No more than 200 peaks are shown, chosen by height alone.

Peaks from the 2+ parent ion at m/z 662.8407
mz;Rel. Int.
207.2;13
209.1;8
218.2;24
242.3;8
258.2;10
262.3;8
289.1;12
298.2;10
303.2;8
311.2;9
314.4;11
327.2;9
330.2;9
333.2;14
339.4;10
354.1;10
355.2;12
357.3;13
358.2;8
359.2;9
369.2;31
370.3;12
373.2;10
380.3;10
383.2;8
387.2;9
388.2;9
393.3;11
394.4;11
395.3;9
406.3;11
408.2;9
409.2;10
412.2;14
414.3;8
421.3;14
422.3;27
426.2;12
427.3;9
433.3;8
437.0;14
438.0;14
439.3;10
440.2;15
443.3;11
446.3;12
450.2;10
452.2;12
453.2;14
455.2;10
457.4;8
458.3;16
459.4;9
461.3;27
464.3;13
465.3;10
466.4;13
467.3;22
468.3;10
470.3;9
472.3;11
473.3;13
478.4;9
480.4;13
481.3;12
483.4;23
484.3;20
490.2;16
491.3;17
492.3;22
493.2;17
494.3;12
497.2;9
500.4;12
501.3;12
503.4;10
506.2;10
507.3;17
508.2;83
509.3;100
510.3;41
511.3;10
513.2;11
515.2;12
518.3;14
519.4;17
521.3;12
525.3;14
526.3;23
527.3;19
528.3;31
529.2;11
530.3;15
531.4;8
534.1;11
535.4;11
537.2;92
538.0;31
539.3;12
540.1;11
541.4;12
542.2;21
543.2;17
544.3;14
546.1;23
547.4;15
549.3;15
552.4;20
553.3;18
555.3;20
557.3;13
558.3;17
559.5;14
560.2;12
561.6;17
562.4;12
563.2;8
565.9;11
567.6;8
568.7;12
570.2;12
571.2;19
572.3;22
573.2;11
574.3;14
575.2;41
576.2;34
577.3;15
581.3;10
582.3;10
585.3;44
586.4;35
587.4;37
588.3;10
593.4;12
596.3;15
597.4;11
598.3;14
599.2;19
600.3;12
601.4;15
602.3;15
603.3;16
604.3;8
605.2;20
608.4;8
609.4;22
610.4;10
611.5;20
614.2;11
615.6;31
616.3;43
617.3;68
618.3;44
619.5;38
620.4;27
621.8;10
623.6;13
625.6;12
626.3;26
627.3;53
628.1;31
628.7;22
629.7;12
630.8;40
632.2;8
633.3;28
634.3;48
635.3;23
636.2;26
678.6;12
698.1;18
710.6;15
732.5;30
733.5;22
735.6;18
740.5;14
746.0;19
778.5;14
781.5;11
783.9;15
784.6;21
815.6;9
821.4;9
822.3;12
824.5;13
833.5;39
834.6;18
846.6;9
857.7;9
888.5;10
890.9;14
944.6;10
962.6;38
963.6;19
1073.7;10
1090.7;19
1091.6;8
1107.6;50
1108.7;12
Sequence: SFQETSAIKDAK, 0.99
Chemical formula: C57H93N15O21
Theoretical neutral mass: 1323.6670 Da
Backbone bonds with an ion: 9 of 11
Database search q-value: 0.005
Neutral mass: 1323.667 Da
Order not fixed by the main ion series: S6-A7, A11-K12
Assigned peaks: y2 218.2 | y3 333.2 | y4 461.3 | y5 574.3 | y7 732.5 | y8 833.5 | y9 962.6 | y10 1090.7 | y11²⁺ 619.5 | b4 492.3 | b5 593.4 | b10 1107.6 | b5-H2O 575.2 | a2 207.2 | y8 isotope 834.6 | y9 isotope 963.6 | y10 isotope 1091.6 | b10 isotope 1108.7

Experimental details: Sampled organism(s): Trypanosoma cruzi Dm28c. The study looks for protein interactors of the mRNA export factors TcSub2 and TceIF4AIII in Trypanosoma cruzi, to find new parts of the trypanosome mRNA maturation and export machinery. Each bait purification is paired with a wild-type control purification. Experimental condition: strain: Dm28c; genotype: wild type. For digestion, trypsin was used. Acquired on LTQ Orbitrap XL ETD. MS2 resolution: low (0.5 m/z tolerance).